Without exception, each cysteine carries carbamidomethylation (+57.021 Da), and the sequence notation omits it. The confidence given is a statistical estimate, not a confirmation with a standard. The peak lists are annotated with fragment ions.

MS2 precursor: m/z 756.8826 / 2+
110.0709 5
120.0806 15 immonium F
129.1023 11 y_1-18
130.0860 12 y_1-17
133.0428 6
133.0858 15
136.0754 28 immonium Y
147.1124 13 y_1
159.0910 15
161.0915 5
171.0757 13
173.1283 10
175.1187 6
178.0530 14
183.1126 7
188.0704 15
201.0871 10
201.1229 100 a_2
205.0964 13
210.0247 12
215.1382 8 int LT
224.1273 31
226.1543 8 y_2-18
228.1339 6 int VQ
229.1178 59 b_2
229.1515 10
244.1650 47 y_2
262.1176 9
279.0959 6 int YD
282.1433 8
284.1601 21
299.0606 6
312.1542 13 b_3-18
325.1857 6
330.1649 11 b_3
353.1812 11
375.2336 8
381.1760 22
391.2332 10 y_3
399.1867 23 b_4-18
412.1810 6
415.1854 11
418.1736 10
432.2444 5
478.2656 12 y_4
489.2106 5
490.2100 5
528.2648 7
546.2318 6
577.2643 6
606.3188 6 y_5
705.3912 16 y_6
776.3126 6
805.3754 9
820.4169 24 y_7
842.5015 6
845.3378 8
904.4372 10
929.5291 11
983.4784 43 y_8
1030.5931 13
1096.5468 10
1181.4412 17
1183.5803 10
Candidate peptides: {"DLTSLYDVQSFPK": "99%"}
Modified residues: none | Formula: C69H105N15O23 | Calculated monoisotopic mass: 1511.7508 Da | Mass error: -0.1 ppm | Share of listed intensity explained: 52% | Backbone bonds with an ion: 10 of 12 | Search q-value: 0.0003 | Precursor neutral mass: 1511.751 Da

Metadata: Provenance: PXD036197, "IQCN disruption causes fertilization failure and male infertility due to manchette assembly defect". Derived from Mus musculus. Sample details: strain: C57BL/6J; material: testis; time: 8 weeks of age; extract: calmodulin immunoprecipitation eluate. Cleaved with trypsin. Measurements were performed with Q Exactive HF as the instrument. Peaks come from MaxQuant's processed lists, in which most multiply charged fragments are given as 1+.